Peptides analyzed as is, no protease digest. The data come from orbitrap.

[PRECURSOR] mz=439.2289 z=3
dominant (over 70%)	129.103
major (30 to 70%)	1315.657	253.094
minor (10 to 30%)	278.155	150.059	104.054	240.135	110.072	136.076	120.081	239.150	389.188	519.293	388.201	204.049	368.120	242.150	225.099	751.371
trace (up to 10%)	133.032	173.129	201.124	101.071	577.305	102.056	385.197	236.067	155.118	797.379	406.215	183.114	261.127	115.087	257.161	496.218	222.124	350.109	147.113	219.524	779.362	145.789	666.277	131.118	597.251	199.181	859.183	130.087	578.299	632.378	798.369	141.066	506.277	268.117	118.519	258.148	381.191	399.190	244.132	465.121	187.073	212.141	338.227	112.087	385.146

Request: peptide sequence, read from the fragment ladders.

The precursor m/z of 439.2289 at charge 3+ translates to a neutral mass of 1314.665 Da.

Beginning at water plus a proton (19.018), read the y ions from the C-terminus:
y1 150.059: +131.041 = M
y2 278.155: +128.096 = K
y3 406.215: +128.060 = Q
y4 519.293: +113.078 = L/I
y5 632.378: +113.085 = L/I
From: last y ion; to: whole peptide (MH+); difference: 683.29 = a gap that this step does not resolve

b series read N-terminus first; origin at a proton (1.007):
b2 253.094: +252.087 = a gap that may be D + H (this step gives no order)
b3 368.120: +115.026 = D
b4 496.218: +128.098 = K
b5 597.251: +101.033 = T
b7 797.379: +200.128 = a gap that may be L/I + S, or T + V (this step gives no order)

Between the cleavages of b 597.251 and y 632.378, by the precursor mass: 87.05 = S

Result: {252.087}DKTSLLQKM, incomplete where a mass is shown. L is written for L/I.

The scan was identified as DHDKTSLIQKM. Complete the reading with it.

Gap 252.087 -> DH (252.086)
Whole peptide: calculated 1314.660 Da, measured 1314.665.

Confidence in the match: almost certain, 99%
What each peak is: y1 (150.059) | y2 (278.155) | y3 (406.215) | y4 (519.293) | y5 (632.378) | b2 (253.094) | b3 (368.120) | b4 (496.218) | b5 (597.251) | b7 (797.379) | b7^2 (399.190) | y2-NH3 (261.127) | y3-H2O (388.201) | y3-NH3 (389.188) | b3-H2O (350.109) | b6-H2O (666.277) | b7-H2O (779.362) | a2 (225.099) | internal-HDK (381.191) | imm. Q (101.071) | imm. M (104.054) | imm. H (110.072)